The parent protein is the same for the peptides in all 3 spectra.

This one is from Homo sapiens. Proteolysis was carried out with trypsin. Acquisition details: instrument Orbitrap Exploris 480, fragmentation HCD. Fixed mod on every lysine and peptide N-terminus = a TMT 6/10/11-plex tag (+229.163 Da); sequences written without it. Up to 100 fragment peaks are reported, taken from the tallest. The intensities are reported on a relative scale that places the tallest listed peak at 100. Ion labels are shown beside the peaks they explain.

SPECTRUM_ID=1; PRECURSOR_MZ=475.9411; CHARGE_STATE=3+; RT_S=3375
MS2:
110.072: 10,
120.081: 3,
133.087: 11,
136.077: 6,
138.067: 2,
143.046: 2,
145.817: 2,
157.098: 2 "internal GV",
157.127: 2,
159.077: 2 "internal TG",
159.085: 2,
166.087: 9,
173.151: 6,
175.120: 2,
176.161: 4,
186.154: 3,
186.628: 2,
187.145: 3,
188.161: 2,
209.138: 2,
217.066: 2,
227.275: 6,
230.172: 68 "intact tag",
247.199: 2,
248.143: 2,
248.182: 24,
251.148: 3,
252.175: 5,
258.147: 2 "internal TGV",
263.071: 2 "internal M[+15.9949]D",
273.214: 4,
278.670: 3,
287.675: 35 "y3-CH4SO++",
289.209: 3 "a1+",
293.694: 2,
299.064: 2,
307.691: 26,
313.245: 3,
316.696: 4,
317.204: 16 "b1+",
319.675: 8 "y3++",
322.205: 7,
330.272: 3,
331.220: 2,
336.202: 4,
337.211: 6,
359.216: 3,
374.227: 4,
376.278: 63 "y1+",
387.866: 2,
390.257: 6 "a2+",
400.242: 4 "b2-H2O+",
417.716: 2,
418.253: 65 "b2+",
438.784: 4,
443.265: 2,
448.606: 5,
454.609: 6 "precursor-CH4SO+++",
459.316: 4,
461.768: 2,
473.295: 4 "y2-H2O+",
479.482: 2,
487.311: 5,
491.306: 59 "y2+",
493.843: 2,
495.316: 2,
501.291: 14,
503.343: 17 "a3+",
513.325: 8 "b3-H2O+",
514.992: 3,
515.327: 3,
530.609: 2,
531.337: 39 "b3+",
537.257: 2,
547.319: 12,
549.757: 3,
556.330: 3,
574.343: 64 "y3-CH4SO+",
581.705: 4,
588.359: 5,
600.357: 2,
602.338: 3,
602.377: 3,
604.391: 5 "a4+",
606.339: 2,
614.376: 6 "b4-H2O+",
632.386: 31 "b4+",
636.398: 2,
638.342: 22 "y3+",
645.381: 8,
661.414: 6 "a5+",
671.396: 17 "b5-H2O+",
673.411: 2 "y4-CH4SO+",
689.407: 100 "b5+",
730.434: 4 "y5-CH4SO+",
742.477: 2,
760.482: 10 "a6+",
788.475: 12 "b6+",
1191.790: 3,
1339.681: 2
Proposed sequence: STITGVM[+15.9949]DK
Confidence: firm, 99%

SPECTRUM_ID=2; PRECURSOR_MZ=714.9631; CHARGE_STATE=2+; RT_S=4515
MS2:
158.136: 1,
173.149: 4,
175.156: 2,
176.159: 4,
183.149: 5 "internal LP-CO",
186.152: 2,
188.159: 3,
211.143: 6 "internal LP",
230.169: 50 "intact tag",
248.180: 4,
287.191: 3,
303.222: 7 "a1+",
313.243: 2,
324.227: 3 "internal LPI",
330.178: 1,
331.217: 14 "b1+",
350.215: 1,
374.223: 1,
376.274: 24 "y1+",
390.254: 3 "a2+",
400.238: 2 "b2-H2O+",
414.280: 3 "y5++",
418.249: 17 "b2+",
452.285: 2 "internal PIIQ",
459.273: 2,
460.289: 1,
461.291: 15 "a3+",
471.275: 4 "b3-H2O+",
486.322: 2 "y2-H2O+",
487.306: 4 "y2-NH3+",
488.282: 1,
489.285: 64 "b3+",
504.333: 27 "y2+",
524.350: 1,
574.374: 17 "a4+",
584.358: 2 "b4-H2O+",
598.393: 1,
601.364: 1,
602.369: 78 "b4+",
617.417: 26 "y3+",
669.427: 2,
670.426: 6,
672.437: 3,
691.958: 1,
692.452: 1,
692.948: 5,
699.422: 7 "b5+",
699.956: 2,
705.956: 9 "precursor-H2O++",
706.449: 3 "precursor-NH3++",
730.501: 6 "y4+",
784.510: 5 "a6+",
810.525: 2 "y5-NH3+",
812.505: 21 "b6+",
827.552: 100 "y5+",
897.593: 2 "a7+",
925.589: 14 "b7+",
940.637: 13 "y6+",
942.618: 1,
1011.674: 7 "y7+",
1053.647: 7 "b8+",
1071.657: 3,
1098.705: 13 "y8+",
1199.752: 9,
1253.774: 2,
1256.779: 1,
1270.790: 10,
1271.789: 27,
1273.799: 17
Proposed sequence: TSALPIIQK
Confidence: firm, 99%

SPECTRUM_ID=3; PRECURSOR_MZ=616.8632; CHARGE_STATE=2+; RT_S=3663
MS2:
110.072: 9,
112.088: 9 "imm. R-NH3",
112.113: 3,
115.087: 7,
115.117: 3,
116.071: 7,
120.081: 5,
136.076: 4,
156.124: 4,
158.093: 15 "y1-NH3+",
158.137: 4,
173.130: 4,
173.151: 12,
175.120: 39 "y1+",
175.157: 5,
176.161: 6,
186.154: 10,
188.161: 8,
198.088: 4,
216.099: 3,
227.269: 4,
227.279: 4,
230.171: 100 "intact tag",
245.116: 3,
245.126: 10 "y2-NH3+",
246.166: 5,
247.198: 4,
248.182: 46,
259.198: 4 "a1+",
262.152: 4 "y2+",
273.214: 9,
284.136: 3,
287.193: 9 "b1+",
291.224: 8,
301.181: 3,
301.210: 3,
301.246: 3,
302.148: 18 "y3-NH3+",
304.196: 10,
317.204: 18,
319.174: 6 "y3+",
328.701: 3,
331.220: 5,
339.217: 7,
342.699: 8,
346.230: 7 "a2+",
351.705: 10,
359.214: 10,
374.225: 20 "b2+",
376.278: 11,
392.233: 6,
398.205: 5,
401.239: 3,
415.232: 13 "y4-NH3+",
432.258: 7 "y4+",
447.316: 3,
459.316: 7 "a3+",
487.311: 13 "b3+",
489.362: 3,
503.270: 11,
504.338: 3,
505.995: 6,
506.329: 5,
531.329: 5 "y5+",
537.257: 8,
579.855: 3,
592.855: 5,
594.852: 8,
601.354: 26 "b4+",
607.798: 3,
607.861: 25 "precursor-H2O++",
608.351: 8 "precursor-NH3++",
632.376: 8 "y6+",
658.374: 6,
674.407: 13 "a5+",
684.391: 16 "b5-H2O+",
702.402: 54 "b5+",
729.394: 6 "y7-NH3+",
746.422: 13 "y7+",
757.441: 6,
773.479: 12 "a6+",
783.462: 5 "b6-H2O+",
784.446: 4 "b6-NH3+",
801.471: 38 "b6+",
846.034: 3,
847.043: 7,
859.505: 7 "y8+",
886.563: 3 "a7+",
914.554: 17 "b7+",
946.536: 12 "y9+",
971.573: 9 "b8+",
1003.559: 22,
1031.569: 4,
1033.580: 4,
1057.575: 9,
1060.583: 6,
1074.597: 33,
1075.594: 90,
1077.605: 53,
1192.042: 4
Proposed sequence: GSINTVLGSR
Confidence: firm, 99%

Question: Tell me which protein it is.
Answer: Perilipin-2 (PLIN2, Q99541).

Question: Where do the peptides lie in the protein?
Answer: TSALPIIQK (63-71), STITGVMDK (132-140), GSINTVLGSR (158-167).

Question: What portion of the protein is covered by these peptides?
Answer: Of the 437 residues in the protein, the peptides cover 28, or 6%.